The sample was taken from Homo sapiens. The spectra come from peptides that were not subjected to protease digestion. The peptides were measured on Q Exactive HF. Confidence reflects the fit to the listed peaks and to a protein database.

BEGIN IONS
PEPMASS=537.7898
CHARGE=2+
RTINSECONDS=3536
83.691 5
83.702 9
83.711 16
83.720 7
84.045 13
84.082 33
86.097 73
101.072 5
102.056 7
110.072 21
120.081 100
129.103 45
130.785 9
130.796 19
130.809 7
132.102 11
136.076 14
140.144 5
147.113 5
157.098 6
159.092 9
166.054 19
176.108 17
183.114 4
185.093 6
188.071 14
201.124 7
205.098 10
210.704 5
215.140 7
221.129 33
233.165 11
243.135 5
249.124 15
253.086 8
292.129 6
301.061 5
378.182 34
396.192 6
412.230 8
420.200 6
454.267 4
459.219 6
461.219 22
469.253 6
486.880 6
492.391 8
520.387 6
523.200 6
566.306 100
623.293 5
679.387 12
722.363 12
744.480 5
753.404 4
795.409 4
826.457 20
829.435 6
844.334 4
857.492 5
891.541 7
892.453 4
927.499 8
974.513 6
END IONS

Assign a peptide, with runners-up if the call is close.
FTFLPGHQK
Match probability: 99%

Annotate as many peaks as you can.
Imm-F (120.08), y5 (566.31), Imm-L/I (86.10), y1-H2O (129.10), b3-H2O (378.18), Imm-K-NH3 (84.08), a2 (221.13), Imm-H (110.07), y7 (826.46), b2 (249.12), Imm-Q-NH3 (84.05), y6 (679.39), y3 (412.23), y8 (927.50), internal-PGHQ (420.20), y4 (469.25), b3 (396.19), y1 (147.11), Imm-Q (101.07)

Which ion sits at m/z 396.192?
Identity of m/z 396.192: b3 - the first 3 residues (FTF), charge 1+.

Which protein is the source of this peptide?
Protein CNPPD1 (CNPPD1, Q9BV87), residues 22 to 30.

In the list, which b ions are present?
b2 and b3.